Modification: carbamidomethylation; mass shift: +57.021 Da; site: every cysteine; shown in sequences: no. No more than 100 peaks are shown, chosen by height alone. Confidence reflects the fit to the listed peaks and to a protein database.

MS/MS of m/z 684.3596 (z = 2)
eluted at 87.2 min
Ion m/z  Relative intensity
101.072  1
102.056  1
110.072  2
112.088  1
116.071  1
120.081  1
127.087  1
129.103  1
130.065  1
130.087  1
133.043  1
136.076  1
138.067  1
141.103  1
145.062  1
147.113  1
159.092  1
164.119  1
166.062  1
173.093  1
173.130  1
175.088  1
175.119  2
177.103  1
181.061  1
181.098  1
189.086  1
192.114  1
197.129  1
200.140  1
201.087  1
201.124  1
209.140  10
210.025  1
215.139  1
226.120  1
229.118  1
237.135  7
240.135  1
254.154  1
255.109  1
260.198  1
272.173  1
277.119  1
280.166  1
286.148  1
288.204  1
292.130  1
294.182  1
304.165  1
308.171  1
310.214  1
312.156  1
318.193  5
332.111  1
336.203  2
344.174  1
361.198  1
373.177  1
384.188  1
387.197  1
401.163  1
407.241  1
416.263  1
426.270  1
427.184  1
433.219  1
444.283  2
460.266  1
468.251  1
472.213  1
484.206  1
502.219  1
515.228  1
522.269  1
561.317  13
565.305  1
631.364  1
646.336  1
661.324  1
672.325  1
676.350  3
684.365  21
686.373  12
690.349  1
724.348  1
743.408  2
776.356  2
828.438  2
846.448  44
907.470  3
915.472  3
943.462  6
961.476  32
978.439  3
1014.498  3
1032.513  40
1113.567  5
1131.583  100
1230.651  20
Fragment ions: y(1) +R 175.119, y(2) +W 361.198, y(3) +V 460.266, y(4) +T 561.317, y(5) +D 676.350, y(7) +GL 846.448, y(8) +N(deam) 961.476, y(9) +A 1032.513, y(10) +V 1131.583, y(11) +V 1230.651, b(2) +HV 237.135, b(3) +V 336.203, b(4) +A 407.241, b(5) +N(deam) 522.269, y(2)-NH3 344.174, y(7)-H2O 828.438, y(8)-H2O 943.462, y(9)-H2O 1014.498, y(10)-H2O 1113.567, b(3)-H2O 318.193, a(2) 209.140, internal-TV-CO 173.130, internal-TV 201.124, internal-LD 229.118, H immonium 110.072, R-NH3 immonium 112.088, W immonium 159.092
First choice: HVVAN(deam)GLDTVWR [almost certain, 99%]
Modifications: deamidation on N5 | Chemical formula: C61H94N18O18 | Error: +3.9 ppm | Share of listed intensity explained: 81% | Source protein: 40S ribosomal protein S18, putative (BN1205_065930, B9PMB3) | Location: 99-110 | Organism: Toxoplasma gondii | Stretches of unproven order: G6-L7

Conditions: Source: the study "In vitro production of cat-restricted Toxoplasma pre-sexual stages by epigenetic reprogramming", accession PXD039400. The study covers Homo sapiens and Toxoplasma gondii RH. The sample: strain: RH AP2XII-1 mAID / AP2XI-2 mAID; material: infected human foreskin fibroblast cells; genotype: AP2XII-1 and AP2XI-2 conditional double knockdown (auxin-inducible degron); treatment: indole-3-acetic acid (AP2 depletion); time: 48 h; medium: DMEM with 10% fetal bovine serum. Digestion of the proteins employed trypsin. MS/MS acquired on Q Exactive HF.